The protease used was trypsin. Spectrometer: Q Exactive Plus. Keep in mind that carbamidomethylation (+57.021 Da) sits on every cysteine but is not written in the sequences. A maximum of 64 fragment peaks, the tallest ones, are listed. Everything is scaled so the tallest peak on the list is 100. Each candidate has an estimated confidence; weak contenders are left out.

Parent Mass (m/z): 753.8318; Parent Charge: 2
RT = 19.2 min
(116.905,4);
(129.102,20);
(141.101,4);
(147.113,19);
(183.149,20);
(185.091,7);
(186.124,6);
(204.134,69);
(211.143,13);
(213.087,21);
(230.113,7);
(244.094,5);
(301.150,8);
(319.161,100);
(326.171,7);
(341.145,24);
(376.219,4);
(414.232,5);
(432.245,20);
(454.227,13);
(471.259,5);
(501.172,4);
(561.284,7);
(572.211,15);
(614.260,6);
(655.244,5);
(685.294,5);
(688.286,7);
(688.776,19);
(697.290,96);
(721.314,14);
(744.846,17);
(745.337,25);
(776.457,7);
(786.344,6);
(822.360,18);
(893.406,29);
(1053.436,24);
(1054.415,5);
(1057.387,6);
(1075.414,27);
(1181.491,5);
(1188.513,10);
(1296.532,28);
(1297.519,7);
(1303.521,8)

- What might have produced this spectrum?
    LPDQCATCEIN[Deamidated]GK (99%)

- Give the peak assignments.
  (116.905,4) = n/a;
(129.102,20) = y1-H2O;
(141.101,4) = n/a;
(147.113,19) = y1;
(183.149,20) = a2;
(185.091,7) = internal-PD-CO;
(186.124,6) = y2-H2O;
(204.134,69) = y2;
(211.143,13) = b2;
(213.087,21) = internal-PD;
(230.113,7) = n/a;
(244.094,5) = internal-DQ;
(301.150,8) = y3-H2O;
(319.161,100) = y3;
(326.171,7) = b3;
(341.145,24) = internal-PDQ;
(376.219,4) = n/a;
(414.232,5) = y4-H2O;
(432.245,20) = y4;
(454.227,13) = b4;
(471.259,5) = n/a;
(501.172,4) = internal-PDQC;
(561.284,7) = y5;
(572.211,15) = internal-PDQCA;
(614.260,6) = b5;
(655.244,5) = n/a;
(685.294,5) = b6;
(688.286,7) = y12-H2O++;
(688.776,19) = y12-NH3++;
(697.290,96) = y12++;
(721.314,14) = y6;
(744.846,17) = n/a;
(745.337,25) = n/a;
(776.457,7) = n/a;
(786.344,6) = b7;
(822.360,18) = y7;
(893.406,29) = y8;
(1053.436,24) = y9;
(1054.415,5) = n/a;
(1057.387,6) = b9-H2O;
(1075.414,27) = b9;
(1181.491,5) = y10;
(1188.513,10) = b10;
(1296.532,28) = y11;
(1297.519,7) = n/a;
(1303.521,8) = b11

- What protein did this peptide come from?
  Apolipophorin (NEZAVI_LOCUS2652, A0A9P0E3J0), residues 3049 to 3061.